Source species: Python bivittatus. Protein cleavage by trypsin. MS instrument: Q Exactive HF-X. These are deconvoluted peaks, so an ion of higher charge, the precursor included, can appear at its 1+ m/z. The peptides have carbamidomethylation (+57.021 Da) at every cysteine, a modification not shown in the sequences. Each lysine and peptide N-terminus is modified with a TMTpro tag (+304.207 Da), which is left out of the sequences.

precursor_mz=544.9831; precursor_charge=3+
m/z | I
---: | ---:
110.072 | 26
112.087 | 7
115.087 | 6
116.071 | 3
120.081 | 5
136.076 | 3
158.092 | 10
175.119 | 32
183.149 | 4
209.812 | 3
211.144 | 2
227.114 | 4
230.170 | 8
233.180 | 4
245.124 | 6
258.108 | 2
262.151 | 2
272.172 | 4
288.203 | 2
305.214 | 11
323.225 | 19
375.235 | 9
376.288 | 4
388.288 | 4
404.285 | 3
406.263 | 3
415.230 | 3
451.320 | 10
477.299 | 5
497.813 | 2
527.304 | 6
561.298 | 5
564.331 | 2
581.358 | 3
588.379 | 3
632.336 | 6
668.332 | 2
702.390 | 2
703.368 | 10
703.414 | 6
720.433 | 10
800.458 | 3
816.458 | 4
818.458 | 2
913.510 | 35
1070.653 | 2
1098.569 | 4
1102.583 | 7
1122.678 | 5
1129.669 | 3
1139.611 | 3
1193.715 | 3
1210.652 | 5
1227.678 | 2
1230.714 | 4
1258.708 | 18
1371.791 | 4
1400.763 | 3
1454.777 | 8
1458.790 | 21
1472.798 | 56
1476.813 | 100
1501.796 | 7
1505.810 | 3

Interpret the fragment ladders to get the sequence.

In neutral form, the 3+ precursor at m/z 544.9831 has a mass of 1631.927 Da.

From a start of water plus a proton (19.018), the y ions read from the C-terminal end:
y1 175.119: +156.101 = R
y2 262.151: +87.032 = S
y3 375.235: +113.084 = L/I
y ion 561.298: +186.063 = a gap that fits W, or A + D, or E + G (order open)
y ion 632.336: +71.038 = A
y ion 703.368: +71.032 = A
y ion 816.458: +113.090 = L/I
y ion 913.510: +97.052 = P
y ion 1227.678: +314.168 = residues not identified by this step
Mass difference, last y ion to MH+: 405.26 = T with the terminal +304.21

b series, read from the N-terminus, starting from a proton (1.007):
b1 406.263: +405.256 = T with the terminal +304.21
b2 477.299: +71.036 = A
b3 564.331: +87.032 = S
b4 720.433: +156.102 = R
b ion 1129.669: +409.236 = residues not identified by this step
b ion 1258.708: +129.039 = E
b ion 1371.791: +113.083 = L/I
Spacing between the final b ion and MH+ minus water: 243.13 = a gap that fits R + S (order open)

Joining the ladders at b 1129.669 and y 561.298: 57.02 = G

The matched peptide is TASRPLAAGELSR, calculated mass 1631.928 Da. The ladders do not distinguish L from I.

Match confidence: firm
Fragment matches:
112.087: imm R-NH3
158.092: y1-NH3+
175.119: y1+
245.124: y2-NH3+
258.108: internal-AGE
262.151: y2+
305.214: cleaved tag
375.235: y3+
406.263: b1+
477.299: b2+
561.298: y5+
564.331: b3+
632.336: y6+
703.368: y7+
720.433: b4+
800.458: b5-NH3+
816.458: y8+
913.510: y9+
1129.669: b9+
1139.611: y11-NH3+
1210.652: y12-NH3+
1227.678: y12+
1230.714: a10+
1258.708: b10+
1371.791: b11+